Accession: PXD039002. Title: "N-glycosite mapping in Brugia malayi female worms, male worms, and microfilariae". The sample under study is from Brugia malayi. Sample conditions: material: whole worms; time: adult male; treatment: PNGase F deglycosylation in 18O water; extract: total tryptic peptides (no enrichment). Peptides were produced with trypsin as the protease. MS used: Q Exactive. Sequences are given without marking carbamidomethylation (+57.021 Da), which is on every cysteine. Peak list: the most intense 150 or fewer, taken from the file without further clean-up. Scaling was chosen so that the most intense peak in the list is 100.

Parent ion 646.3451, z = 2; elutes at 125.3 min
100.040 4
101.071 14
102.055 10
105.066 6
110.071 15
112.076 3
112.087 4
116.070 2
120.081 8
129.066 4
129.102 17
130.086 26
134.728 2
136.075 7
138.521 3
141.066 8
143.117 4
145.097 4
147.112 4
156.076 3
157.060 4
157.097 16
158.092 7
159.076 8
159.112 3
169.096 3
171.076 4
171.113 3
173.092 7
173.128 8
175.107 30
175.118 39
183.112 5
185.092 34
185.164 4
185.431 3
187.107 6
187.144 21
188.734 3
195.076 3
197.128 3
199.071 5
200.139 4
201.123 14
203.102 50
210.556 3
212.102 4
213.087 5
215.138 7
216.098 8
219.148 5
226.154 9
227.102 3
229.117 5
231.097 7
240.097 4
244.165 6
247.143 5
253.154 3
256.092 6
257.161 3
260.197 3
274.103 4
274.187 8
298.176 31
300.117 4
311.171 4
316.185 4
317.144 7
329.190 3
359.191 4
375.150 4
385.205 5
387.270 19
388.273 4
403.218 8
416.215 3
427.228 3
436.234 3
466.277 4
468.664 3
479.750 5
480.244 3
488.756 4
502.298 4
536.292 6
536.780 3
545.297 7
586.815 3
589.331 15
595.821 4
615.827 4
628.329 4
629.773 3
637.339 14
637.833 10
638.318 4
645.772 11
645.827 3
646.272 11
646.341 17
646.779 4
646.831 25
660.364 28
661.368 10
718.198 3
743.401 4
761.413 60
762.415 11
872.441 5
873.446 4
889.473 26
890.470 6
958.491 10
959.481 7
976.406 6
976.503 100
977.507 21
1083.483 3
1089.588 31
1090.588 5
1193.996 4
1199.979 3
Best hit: TTISQTASDLVR (prob. 99%)
Modifications: none
Formula: C53H94N16O21
Error: -1.8 ppm
Source protein: Guanine nucleotide-binding protein subunit gamma (Bm9259, A0A0J9XQA0)
Position in protein: 28-39
Protein's organism: Brugia malayi
Observed mass: 1290.676 Da
Fragment matches: imm Q at 101.071, imm R-NH3 at 112.087, internal AS-H2O at 141.066, internal TA-CO at 145.097, y1-NH3 at 158.092, internal AS at 159.076, internal TA at 173.092, internal IS-CO at 173.128, a2 at 175.107, y1 at 175.118, internal IS-H2O at 183.112, b2-H2O at 185.092, internal TI-CO at 187.144, internal TI-H2O at 197.128, internal IS at 201.123, b2 at 203.102, internal TI at 215.138, internal SQ at 216.098, internal DL at 229.117, internal ASD-H2O at 256.092, y2-NH3 at 257.161, internal ASD at 274.103, y2 at 274.187, b3-H2O at 298.176, b3 at 316.185, internal SQT at 317.144, internal TASD at 375.150, b4-H2O at 385.205, y3 at 387.270, y3 isotope at 388.273, b4 at 403.218, y8-H2O(2+) at 436.234, y9-H2O(2+) at 479.750, y9-NH3(2+) at 480.244, y9(2+) at 488.756, y4 at 502.298, y10-H2O(2+) at 536.292, y10-NH3(2+) at 536.780, y10(2+) at 545.297, y11-H2O(2+) at 586.815, y5 at 589.331, y11(2+) at 595.821, prec-H2O(2+) at 637.339, prec(2+) at 646.341, y6 at 660.364, y6 isotope at 661.368, y7-H2O at 743.401, y7 at 761.413, y7 isotope at 762.415, y8-NH3 at 872.441, y8-NH3 isotope at 873.446, y8 at 889.473, y8 isotope at 890.470, y9-H2O at 958.491, y9-NH3 at 959.481, y9 at 976.503, y9 isotope at 977.507, y10 at 1089.588, y10 isotope at 1090.588